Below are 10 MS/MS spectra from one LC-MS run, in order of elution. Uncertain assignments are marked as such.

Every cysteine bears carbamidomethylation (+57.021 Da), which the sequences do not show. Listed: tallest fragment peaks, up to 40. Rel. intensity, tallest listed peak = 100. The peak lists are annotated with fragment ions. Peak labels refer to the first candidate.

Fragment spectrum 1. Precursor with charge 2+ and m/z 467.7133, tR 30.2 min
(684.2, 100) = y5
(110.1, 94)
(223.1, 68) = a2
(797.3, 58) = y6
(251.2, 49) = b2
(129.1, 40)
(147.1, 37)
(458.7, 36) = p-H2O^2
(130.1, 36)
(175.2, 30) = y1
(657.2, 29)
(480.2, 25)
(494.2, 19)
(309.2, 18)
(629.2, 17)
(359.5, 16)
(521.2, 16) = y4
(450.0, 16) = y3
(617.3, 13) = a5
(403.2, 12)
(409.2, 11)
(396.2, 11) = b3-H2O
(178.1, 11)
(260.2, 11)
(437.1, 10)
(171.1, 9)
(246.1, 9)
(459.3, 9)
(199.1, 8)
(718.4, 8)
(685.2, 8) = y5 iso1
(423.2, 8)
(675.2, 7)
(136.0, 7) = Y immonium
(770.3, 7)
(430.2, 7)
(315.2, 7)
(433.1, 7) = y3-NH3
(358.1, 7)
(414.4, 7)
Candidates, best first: {"HLYACDR": "85%"}
Share of listed intensity explained: 47%
Cleavages seen: 5 of 6

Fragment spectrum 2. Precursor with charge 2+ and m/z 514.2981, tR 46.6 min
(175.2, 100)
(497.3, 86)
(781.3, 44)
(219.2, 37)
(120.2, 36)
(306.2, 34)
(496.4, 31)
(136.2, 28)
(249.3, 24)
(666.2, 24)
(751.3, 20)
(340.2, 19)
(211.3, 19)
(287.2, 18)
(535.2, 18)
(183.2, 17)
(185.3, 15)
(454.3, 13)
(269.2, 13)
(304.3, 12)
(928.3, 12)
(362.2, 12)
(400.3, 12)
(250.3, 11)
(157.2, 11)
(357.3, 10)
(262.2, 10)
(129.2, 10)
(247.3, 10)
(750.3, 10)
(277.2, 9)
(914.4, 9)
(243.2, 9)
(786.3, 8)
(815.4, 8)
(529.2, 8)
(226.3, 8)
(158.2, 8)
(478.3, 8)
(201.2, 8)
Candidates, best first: no peptide assigned

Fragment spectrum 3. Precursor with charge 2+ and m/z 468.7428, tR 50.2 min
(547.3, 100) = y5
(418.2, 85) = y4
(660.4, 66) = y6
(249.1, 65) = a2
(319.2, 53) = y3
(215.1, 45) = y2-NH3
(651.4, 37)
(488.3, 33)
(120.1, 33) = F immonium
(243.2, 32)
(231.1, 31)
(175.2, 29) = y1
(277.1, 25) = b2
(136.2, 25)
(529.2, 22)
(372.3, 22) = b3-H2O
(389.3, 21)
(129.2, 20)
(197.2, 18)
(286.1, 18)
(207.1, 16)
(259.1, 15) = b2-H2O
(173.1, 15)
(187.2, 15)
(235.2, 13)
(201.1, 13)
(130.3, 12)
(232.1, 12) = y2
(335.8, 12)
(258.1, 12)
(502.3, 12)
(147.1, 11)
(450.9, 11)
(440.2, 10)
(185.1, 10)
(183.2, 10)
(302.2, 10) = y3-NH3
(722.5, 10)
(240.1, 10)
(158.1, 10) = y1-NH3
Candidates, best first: {"EFLEVSGR": "99%"}
Share of listed intensity explained: 56%
Cleavages seen: 6 of 7
Organism: Salmonella phage

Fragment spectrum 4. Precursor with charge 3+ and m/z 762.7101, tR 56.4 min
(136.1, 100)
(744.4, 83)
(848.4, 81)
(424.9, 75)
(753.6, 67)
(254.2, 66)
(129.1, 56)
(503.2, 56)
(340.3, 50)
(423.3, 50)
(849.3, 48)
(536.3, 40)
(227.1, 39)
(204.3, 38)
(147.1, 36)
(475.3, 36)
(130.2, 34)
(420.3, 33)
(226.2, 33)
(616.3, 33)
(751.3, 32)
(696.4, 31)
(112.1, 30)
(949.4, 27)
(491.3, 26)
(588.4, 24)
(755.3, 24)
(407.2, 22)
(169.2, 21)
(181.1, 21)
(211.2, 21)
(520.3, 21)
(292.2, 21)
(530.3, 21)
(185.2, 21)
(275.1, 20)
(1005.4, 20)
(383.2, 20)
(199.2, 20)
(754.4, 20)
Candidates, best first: unassigned

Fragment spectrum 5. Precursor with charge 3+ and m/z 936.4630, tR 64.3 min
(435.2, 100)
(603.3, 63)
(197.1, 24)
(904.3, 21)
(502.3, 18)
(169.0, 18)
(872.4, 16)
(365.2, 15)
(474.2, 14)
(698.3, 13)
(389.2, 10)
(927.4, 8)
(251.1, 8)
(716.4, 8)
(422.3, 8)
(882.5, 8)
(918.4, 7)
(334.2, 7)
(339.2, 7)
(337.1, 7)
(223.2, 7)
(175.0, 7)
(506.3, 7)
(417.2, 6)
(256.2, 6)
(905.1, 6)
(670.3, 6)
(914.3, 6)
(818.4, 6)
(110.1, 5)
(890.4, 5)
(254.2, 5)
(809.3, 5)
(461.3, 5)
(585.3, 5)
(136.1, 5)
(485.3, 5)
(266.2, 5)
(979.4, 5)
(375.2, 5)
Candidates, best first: not identified

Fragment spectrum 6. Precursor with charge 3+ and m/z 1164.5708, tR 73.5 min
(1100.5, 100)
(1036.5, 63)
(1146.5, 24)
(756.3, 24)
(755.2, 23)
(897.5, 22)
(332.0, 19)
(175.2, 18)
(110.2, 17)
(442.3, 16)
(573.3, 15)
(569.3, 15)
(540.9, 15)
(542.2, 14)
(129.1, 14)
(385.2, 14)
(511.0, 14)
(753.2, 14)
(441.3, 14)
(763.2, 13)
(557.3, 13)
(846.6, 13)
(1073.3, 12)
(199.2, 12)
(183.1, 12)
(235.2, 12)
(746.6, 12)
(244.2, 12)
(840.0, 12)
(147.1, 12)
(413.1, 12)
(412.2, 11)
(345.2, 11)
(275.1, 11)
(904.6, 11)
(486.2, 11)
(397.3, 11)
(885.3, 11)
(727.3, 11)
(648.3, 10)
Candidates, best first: unidentified

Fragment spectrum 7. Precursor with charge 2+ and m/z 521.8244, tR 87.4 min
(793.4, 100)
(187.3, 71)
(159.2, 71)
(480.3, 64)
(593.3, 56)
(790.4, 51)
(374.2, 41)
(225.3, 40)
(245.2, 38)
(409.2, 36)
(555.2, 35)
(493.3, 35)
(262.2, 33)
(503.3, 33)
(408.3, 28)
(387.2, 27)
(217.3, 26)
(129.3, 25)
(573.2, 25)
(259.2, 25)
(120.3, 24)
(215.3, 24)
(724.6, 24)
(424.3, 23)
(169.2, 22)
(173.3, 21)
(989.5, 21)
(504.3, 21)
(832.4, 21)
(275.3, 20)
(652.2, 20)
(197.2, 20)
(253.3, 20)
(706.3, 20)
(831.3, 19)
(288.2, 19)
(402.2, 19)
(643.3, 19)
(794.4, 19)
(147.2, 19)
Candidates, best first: none found

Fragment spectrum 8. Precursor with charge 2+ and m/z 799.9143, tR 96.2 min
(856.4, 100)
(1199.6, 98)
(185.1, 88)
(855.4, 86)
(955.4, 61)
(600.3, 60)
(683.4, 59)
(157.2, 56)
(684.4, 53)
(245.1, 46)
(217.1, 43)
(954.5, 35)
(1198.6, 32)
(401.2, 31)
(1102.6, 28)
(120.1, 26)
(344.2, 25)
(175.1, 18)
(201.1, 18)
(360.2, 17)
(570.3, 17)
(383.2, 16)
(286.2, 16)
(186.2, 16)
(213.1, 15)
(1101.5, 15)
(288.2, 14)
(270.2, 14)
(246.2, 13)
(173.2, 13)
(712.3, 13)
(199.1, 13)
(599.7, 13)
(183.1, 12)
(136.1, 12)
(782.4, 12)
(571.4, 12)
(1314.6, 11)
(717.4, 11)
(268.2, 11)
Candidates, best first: not identified

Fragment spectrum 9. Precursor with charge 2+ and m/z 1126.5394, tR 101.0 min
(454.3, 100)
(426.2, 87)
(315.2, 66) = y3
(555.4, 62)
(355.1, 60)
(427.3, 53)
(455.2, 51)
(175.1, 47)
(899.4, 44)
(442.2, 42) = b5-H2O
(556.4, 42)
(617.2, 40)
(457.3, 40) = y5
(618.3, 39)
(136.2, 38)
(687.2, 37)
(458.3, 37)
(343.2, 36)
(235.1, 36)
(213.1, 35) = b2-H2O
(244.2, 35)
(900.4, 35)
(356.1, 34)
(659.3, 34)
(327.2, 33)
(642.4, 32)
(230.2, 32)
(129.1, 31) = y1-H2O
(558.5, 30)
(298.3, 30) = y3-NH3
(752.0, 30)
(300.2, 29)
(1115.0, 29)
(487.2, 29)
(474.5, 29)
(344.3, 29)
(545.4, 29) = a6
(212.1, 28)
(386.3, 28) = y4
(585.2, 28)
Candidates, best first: {"TETGALIM[Oxidation]IFDSADGAADAAPAK": "60%"}

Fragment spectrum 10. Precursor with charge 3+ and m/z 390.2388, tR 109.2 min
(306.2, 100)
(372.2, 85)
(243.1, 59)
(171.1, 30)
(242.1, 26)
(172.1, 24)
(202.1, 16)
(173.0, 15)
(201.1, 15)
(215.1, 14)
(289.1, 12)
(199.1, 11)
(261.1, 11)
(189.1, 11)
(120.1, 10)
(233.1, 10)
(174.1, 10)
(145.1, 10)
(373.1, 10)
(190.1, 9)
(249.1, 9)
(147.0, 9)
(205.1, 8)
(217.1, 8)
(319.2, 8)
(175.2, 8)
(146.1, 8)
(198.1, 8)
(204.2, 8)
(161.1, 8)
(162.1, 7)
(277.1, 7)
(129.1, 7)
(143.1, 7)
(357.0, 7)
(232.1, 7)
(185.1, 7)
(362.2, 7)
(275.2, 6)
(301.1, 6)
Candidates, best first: unassigned

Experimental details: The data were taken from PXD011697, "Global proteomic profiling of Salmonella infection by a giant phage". The analysed material came from Salmonella phage SPN3US. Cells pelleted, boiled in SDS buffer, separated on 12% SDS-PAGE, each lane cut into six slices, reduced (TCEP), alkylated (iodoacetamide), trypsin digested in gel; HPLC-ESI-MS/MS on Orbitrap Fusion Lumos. Conditions of this sample: material: cells; medium: M9CA medium with glucose. Protease: trypsin. Instrument for these spectra: Orbitrap Fusion Lumos. The fragment scans are low resolution (about ±0.5 m/z).